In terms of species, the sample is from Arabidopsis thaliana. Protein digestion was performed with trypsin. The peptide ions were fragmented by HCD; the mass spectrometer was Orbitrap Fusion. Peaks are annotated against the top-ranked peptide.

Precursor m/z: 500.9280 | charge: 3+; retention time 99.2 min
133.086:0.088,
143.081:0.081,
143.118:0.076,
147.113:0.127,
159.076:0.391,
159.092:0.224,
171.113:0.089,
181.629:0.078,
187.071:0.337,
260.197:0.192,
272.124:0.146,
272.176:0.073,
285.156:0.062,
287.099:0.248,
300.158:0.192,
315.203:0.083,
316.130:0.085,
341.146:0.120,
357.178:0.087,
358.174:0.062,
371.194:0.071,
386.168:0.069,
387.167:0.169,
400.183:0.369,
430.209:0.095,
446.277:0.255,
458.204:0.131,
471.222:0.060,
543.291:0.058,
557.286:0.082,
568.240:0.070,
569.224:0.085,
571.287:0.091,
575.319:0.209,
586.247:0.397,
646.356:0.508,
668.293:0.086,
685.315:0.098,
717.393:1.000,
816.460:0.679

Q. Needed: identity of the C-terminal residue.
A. K, that is, lysine.

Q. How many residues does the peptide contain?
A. Its length is 14 residues.

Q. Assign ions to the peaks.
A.
y1+	147.113
y2+	260.197
y3+	446.277
y4+	575.319
y5+	646.356
y6+	717.393
y7+	816.460
b2+	187.071
b3+	300.158
b4+	357.178
b5+	471.222
b6+	586.247
b7+	685.315
b6-H2O+	568.240
b6-NH3+	569.224
b7-NH3+	668.293
a2+	159.076
internal AA	143.081
internal LG-CO	143.118
internal LG	171.113
internal AAE	272.124
internal LGN	285.156
internal GND	287.099
internal EW	316.130
internal VAAE	371.194
internal GNDV	386.168
internal AEW	387.167
internal LGND	400.183
internal AAEW	458.204
imm W	159.092

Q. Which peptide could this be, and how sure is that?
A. DALGNDVVAAEWLK [0.99]

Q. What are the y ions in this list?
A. y1, y2, y3, y4, y5, y6 and y7.